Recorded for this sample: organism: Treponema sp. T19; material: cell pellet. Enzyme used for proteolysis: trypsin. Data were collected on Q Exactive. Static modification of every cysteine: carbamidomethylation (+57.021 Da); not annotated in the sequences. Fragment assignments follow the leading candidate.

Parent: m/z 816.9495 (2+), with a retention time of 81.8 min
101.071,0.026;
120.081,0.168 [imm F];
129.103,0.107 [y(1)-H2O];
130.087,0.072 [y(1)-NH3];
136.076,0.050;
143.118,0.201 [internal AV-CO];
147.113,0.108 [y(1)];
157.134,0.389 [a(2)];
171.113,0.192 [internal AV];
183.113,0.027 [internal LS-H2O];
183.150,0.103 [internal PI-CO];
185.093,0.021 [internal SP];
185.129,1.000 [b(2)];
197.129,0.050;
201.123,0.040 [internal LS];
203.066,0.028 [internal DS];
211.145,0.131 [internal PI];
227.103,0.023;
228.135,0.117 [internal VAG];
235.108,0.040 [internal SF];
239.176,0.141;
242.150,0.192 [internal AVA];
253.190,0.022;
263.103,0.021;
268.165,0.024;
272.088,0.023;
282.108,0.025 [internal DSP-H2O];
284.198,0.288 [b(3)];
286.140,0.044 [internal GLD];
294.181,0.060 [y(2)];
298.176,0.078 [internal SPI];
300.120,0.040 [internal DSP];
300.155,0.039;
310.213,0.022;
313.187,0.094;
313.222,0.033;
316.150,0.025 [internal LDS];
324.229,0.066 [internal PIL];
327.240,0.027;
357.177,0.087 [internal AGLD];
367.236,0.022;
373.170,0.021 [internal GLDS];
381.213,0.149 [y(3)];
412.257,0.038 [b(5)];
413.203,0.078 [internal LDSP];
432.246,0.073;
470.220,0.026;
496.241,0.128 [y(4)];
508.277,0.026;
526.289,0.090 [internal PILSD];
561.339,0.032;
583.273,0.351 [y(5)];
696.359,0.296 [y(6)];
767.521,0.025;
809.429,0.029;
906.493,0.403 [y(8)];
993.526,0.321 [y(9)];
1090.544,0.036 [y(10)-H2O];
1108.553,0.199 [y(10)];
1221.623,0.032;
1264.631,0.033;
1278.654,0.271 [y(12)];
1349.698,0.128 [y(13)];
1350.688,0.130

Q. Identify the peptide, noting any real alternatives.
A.
* LAVAGLDSPILSDSFK	99%

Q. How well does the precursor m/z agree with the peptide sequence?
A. Calculated m/z: 816.9458; error: +4.5 ppm.